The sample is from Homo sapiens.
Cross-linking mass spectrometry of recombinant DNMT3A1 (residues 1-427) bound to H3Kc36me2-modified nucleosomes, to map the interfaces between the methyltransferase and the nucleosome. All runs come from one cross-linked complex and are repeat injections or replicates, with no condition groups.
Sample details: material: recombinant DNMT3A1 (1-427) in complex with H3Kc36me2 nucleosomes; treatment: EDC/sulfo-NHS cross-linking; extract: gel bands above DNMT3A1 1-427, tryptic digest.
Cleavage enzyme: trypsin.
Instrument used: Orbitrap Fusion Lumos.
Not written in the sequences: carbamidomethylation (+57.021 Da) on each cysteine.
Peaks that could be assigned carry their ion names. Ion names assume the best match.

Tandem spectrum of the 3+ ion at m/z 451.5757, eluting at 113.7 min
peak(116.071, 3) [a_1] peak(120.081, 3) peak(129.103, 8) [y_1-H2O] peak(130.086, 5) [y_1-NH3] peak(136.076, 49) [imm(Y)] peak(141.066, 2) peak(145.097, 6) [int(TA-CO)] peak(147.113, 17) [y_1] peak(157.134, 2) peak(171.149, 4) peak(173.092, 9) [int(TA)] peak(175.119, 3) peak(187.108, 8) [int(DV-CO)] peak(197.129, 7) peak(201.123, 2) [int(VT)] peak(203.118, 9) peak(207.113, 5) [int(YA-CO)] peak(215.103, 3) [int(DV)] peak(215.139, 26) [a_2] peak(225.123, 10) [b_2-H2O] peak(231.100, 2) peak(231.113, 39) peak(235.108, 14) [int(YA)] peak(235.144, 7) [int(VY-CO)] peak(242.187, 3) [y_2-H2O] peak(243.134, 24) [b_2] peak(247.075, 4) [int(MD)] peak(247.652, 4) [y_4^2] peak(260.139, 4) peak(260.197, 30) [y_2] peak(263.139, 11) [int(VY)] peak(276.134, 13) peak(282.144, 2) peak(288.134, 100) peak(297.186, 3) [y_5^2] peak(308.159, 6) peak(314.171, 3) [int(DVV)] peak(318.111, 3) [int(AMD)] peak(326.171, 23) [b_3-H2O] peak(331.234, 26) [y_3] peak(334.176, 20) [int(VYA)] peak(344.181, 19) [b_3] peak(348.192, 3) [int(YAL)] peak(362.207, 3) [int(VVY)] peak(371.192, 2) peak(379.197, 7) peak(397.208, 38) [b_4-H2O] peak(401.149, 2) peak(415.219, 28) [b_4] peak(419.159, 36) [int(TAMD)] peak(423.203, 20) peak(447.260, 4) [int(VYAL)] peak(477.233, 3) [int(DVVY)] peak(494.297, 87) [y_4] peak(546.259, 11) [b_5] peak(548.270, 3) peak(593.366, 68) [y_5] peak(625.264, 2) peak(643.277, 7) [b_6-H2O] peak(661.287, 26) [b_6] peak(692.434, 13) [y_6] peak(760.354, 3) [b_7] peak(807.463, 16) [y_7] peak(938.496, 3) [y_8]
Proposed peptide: (ac)-TVTAMDVVYALK, probability 90%
Chemical formula: C61H101N13O19S | Backbone bonds with an ion: 10 of 11 | Protein match: Histone H4 (H4C1, P62805) | Location: 81-92 | Species: Homo sapiens | Neutral mass: 1351.705 Da | Residues whose order the peaks leave open: T1-V2